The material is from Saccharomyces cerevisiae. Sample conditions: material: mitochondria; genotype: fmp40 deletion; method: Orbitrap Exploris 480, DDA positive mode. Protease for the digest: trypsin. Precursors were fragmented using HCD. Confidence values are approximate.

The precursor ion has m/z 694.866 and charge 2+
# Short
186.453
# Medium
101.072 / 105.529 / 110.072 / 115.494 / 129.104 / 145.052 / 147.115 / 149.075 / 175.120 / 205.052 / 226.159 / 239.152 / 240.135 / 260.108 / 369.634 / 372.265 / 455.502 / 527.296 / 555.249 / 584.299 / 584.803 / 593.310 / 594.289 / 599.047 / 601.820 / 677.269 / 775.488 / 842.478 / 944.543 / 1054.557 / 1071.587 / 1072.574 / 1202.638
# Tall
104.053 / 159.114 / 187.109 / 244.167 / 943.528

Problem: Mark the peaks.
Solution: y1 +K at 147.115, y2 +P at 244.167, y3 +K at 372.265, y7 at 842.478, y8 +T at 943.528, y9 +Q at 1071.587, y10 +M at 1202.638, y10^2 at 601.820, b2 +SV at 187.109, y1-H2O at 129.104, y2-H2O at 226.159, y9-NH3 at 1054.557, y9-H2O^2 at 527.296, y10-NH3^2 at 593.310, a2 at 159.114, internal MQ at 260.108, Imm-Q at 101.072, Imm-M at 104.053

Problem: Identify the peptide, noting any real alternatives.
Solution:
1. SVMQTDNLQKPK (very high)